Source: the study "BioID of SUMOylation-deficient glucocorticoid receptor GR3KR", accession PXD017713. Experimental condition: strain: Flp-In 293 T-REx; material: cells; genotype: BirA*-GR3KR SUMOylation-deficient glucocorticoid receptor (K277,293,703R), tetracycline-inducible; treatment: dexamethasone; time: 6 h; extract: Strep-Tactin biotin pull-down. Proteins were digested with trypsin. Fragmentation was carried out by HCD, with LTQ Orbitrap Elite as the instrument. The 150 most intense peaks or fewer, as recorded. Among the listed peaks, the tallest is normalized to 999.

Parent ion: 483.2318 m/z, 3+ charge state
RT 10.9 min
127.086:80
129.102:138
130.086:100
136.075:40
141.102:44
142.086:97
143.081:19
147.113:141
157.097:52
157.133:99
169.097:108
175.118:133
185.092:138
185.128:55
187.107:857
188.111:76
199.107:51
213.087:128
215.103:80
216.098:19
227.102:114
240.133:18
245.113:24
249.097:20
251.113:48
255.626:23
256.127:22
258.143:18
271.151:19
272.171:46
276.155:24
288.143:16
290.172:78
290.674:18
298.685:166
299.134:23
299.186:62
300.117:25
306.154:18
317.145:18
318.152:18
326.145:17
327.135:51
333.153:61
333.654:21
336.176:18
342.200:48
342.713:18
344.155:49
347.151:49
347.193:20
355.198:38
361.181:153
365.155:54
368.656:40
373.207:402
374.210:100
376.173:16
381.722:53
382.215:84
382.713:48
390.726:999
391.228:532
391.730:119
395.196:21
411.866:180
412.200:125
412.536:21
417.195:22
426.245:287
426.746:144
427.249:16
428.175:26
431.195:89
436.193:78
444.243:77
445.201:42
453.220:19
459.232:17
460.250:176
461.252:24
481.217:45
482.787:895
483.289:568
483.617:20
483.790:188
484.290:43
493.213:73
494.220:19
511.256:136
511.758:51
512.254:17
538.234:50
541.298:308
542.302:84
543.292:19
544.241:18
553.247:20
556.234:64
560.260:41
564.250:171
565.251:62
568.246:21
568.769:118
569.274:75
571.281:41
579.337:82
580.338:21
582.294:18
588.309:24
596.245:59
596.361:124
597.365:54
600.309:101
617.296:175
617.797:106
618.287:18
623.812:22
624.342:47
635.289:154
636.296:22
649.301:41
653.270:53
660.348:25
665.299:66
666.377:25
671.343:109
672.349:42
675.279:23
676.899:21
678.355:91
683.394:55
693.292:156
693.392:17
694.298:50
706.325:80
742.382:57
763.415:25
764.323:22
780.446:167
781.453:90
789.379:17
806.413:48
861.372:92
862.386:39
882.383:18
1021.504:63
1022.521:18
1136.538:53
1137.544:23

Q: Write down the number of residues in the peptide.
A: 13 amino acid residues.

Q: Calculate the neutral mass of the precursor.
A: Applying (m/z − 1.00728) × 3 yields 1446.674 Da.

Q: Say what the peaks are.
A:
- y3^2, 187.107
- y3, 373.207
- y5, 541.298
- y11^3, 411.866
- y11^2, 617.296
- internal PDSQQH, 693.292
- y1, 147.113
- y1-18, 129.102
- y9^2, 511.256
- y11^3 iso1, 412.200
- y10^2, 568.769
- y11^2 iso1, 617.797
- y1-17, 130.086
- y3 iso1, 374.210
- y6, 678.355
- y5 iso1, 542.302
- b2, 215.103
- y4, 444.243
- y10^2 iso1, 569.274
- internal PDSQQ, 556.234
- y9, 1021.504
- y10, 1136.538
- y9^2 iso1, 511.758
- internal PDSQQH iso1, 694.298
- internal SQQ, 344.155
- y7, 806.413
- internal SQQH, 481.217
- y10-17^2, 560.260
- y3-18, 355.198
- internal PDSQ, 428.175
- y6-18, 660.348
- internal PDS, 300.117
- y2, 276.155
- y10 iso1, 1137.544
- y7-17^2, 395.196
- y11^3 iso2, 412.536
- y5^2, 271.151
- y2-18, 258.143
- internal HPA, 306.154
- internal SQQ-18, 326.145

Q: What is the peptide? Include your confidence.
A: DVPDSQQHPAPEK (confidence 0.99)